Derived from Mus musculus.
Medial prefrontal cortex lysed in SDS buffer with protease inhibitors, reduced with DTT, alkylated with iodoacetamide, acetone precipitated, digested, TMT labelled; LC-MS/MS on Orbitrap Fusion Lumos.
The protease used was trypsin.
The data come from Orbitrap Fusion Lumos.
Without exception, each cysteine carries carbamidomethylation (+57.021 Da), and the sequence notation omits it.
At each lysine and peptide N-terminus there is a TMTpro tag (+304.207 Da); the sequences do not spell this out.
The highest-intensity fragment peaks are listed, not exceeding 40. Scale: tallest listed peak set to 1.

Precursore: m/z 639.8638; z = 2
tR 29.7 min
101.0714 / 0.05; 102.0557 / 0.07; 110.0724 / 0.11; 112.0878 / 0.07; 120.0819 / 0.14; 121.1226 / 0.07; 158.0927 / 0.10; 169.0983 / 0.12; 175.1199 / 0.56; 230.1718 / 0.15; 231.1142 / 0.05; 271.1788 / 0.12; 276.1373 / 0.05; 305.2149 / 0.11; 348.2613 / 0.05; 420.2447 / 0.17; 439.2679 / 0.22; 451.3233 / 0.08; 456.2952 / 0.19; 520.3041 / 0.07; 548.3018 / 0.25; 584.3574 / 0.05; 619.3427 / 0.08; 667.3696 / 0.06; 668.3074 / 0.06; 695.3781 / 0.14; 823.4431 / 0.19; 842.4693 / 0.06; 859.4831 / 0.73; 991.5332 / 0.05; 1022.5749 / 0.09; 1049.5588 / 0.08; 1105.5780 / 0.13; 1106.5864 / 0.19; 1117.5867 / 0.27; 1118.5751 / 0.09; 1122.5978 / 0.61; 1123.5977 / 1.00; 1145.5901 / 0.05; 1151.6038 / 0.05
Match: DQFQPAIR
Probability correct: 99%
Could also be: none close
Modified residues: only the fixed ones
Chemical formula: C51[13C]7H92N14[15N]2O16
Theoretical neutral mass: 1277.7053 Da
Explained intensity: 52%
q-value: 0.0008
Protein match: Receptor-type tyrosine-protein phosphatase T (Ptprt, Q99M80)
Location: 876-883
Precursor neutral mass: 1277.713 Da
Marked peaks:
101.0714 / 0.05 immonium Q; 102.0557 / 0.07 none; 110.0724 / 0.11 none; 112.0878 / 0.07 immonium R-17; 120.0819 / 0.14 immonium F; 121.1226 / 0.07 none; 158.0927 / 0.10 y1-17; 169.0983 / 0.12 PA internal; 175.1199 / 0.56 y1; 230.1718 / 0.15 none; 231.1142 / 0.05 none; 271.1788 / 0.12 y2-17; 276.1373 / 0.05 QF internal; 305.2149 / 0.11 tag ion; 348.2613 / 0.05 none; 420.2447 / 0.17 b1; 439.2679 / 0.22 y4-17; 451.3233 / 0.08 none; 456.2952 / 0.19 y4; 520.3041 / 0.07 a2; 548.3018 / 0.25 b2; 584.3574 / 0.05 y5; 619.3427 / 0.08 none; 667.3696 / 0.06 a3; 668.3074 / 0.06 none; 695.3781 / 0.14 b3; 823.4431 / 0.19 b4; 842.4693 / 0.06 y7-17; 859.4831 / 0.73 y7; 991.5332 / 0.05 b6; 1022.5749 / 0.09 none; 1049.5588 / 0.08 none; 1105.5780 / 0.13 none; 1106.5864 / 0.19 none; 1117.5867 / 0.27 none; 1118.5751 / 0.09 none; 1122.5978 / 0.61 none; 1123.5977 / 1.00 none; 1145.5901 / 0.05 none; 1151.6038 / 0.05 none